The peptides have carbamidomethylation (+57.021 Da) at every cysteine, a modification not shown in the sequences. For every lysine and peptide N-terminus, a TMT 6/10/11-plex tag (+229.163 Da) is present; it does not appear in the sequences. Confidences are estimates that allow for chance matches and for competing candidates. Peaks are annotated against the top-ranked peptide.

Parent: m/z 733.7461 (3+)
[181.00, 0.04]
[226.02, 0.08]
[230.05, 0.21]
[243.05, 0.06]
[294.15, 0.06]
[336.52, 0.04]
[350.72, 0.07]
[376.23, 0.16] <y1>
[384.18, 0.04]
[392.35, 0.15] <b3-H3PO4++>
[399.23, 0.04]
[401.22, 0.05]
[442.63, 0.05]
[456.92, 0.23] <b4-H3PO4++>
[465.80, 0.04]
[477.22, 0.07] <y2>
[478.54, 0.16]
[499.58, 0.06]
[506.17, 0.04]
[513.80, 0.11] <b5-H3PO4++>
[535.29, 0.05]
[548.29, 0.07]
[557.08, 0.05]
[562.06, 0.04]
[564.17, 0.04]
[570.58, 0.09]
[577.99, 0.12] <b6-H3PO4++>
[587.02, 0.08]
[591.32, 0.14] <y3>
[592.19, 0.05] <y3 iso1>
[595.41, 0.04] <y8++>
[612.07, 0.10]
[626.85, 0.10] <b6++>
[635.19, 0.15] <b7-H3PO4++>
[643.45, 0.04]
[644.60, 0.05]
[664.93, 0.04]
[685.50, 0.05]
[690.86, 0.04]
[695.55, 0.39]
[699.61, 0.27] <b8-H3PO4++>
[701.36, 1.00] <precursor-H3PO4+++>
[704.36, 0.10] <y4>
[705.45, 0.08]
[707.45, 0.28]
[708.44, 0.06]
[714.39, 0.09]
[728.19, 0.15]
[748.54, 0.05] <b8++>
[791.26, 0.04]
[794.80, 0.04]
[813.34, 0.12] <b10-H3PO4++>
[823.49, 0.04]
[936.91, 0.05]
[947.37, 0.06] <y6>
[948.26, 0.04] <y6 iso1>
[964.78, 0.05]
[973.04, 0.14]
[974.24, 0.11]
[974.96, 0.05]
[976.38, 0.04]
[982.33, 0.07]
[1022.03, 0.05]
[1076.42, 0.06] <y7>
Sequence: KLT[Phospho]ELENELNTK
Reliability: very high, 99%
Competing matches: none in contention
PTMs: phosphorylation on T3 | Elemental formula: C85[13C]12H167N19[15N]3O32P | Error: -0.1 ppm | Bonds covered: 7 of 11 | Species: Homo sapiens | Neutral mass: 2198.216 Da | Stretches of unproven order: K1-E4, N7-E8

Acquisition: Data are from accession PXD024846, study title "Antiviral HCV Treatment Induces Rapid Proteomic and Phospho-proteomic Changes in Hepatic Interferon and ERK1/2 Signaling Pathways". The sample derives from Homo sapiens. The sample: material: liver biopsy; clinical group: chronic hepatitis C virus infection; treatment: before and after direct-acting antiviral therapy mixed in TMT plex. Note that the instrument was Orbitrap Fusion. Low-resolution MS/MS; allow 0.5 m/z on fragment masses.